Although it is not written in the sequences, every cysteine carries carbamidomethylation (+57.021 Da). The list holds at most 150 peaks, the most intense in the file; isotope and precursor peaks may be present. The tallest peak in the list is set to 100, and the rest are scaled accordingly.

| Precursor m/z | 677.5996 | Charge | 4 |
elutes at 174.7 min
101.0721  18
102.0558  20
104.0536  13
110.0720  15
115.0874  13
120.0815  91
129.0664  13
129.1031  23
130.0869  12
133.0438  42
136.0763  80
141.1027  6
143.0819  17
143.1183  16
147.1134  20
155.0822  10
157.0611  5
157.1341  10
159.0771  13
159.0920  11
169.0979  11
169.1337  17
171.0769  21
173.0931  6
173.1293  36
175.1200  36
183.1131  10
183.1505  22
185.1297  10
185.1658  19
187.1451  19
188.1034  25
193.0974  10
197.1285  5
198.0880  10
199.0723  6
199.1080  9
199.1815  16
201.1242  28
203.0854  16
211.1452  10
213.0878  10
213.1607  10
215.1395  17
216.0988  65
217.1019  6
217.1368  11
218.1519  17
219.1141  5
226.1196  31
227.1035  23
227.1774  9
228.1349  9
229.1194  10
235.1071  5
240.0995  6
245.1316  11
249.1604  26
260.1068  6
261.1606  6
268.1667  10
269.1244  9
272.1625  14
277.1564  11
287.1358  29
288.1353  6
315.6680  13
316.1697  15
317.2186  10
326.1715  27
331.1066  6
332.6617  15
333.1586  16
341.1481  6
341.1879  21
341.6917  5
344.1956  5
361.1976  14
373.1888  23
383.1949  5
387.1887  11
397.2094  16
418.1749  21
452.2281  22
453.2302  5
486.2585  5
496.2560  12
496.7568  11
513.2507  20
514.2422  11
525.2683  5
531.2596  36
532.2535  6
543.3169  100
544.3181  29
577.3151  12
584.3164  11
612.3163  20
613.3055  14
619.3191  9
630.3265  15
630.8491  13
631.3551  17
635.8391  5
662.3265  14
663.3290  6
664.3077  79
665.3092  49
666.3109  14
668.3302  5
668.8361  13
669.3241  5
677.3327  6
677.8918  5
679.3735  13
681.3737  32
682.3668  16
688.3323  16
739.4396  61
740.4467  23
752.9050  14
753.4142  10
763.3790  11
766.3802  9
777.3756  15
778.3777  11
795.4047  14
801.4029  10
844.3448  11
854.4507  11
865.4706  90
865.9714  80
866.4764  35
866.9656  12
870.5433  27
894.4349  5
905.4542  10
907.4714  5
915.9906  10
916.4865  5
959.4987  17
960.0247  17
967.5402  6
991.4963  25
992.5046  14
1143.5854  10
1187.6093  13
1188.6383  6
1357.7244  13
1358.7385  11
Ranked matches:
1. NTAMLVCSTPQFPHGVIDPVPEVAK (0.99)
PTMs: only the fixed ones
Formula: C120H191N31O36S2
Monoisotopic mass: 2706.3509 Da
Precursor mass error: +6.8 ppm
Backbone bonds with an ion: 18 of 24
Protein match: Sphingosine-1-phosphate lyase 1 (SGPL1, O95470)
Location: 279-303
Organism: Homo sapiens
Measured neutral mass: 2706.369 Da
Assigned peaks: imm Q at 101.0721 | imm E at 102.0558 | imm M at 104.0536 | imm H at 110.0720 | imm F at 120.0815 | y1-H2O at 129.1031 | y1-NH3 at 130.0869 | imm C(cam) at 133.0438 | y1 at 147.1134 | a2 at 188.1034 | b2-H2O at 198.0880 | b2-NH3 at 199.0723 | y2-NH3 at 201.1242 | b2 at 216.0988 | b2 13C at 217.1019 | y2 at 218.1519 | b3-H2O at 269.1244 | y5^2 at 272.1625 | b3 at 287.1358 | internal AML at 316.1697 | y3 at 317.2186 | internal IDP at 326.1715 | internal LVC at 373.1888 | internal PEVA at 397.2094 | b4 at 418.1749 | b5-H2O at 513.2507 | b5-NH3 at 514.2422 | b5 at 531.2596 | y5 at 543.3169 | y5 13C at 544.3181 | y16^3 at 577.3151 | b6-H2O at 612.3163 | b6-NH3 at 613.3055 | internal PHGVID at 619.3191 | b6 at 630.3265 | y12^2 at 630.8491 | y12^2 13C at 631.3551 | y13^2 at 679.3735 | y7 at 739.4396 | y7 13C at 740.4467 | y14^2 at 752.9050 | y8 at 854.4507 | y16^2 at 865.4706 | y16^2 13C at 865.9714 | y16^2 13C2 at 866.4764 | y17-NH3^2 at 907.4714 | y17^2 at 915.9906 | y17^2 13C at 916.4865 | y18^2 at 959.4987 | y9 at 967.5402 | y13 at 1357.7244 | y13 13C at 1358.7385

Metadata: The sample was obtained from Homo sapiens. The sample: material: colorectal tissue, microdissected cells (FFPE); clinical group: cancer. Digested with trypsin. Fragmented using HCD.